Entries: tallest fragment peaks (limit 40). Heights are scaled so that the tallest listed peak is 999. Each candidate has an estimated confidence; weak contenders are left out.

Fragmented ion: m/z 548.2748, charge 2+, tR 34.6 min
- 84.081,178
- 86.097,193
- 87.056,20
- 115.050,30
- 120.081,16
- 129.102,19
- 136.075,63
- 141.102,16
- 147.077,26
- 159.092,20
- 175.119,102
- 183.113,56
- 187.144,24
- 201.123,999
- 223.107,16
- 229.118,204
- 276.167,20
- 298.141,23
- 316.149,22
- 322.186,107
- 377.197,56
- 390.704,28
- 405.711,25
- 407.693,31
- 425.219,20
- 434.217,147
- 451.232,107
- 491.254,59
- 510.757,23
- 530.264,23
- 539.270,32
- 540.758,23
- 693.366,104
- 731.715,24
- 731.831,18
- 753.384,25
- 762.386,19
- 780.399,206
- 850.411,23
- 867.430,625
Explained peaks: 175.12: y1 +R, 322.19: y2 +F, 451.23: y3 +E, 693.37: y4 +K[GG], 780.40: y5 +S, 390.70: y5^2+, 867.43: y6 +S, 434.22: y6^2+, 229.12: b2 +DL, 316.15: b3 +S, 762.39: y5-18, 850.41: y6-17, 298.14: b3-18, 201.12: a2, 539.27: parent-18^2+, 86.10: L/I immonium, 120.08: F immonium
Match: DLSSK[GG]EFR, 99%
Chemical formula: C46H74N14O17 | Share of listed intensity explained: 78% | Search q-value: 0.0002 | Stretches of unproven order: D1-L2

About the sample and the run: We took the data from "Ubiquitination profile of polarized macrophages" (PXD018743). In terms of species, the sample is from Mus musculus. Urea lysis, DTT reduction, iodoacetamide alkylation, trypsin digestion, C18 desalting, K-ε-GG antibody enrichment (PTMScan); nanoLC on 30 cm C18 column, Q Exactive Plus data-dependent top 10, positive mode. Conditions of this sample: material: macrophages; treatment: vehicle (PBS); extract: K-ε-GG ubiquitin remnant peptide enrichment. Digestion: trypsin. Precursor fragmentation: HCD.